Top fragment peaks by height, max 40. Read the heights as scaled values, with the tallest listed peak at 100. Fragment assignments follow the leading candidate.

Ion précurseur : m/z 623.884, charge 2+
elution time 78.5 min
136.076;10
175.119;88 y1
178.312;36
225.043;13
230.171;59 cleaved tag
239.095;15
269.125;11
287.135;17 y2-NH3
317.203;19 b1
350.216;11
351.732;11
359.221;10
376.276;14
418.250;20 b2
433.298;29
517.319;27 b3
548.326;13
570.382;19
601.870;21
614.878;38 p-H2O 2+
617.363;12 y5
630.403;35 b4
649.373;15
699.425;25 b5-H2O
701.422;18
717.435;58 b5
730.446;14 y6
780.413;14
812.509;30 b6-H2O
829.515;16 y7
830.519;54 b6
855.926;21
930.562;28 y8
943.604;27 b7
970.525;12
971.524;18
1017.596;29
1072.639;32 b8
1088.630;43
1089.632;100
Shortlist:
#1 [+229.1629]-STVISLIER | 95%
Theoretical neutral mass: 1245.7495 Da | Backbone bonds with an ion: 8 of 8 | Precursor neutral mass: 1245.753 Da | Stretches of unproven order: none

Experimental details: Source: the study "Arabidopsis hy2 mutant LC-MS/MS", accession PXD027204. Sample organism: Arabidopsis thaliana. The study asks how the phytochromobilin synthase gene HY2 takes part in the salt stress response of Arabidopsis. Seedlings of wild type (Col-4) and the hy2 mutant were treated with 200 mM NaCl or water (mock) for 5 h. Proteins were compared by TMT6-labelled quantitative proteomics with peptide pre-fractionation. Sample details: strain: Col-4; material: seedlings; genotype: wild type; medium: half-strength Murashige and Skoog, 1% sucrose, agar; fraction: 5. Proteolytic enzyme: trypsin. Mass spectrometer Orbitrap Fusion Lumos, fragmentation HCD.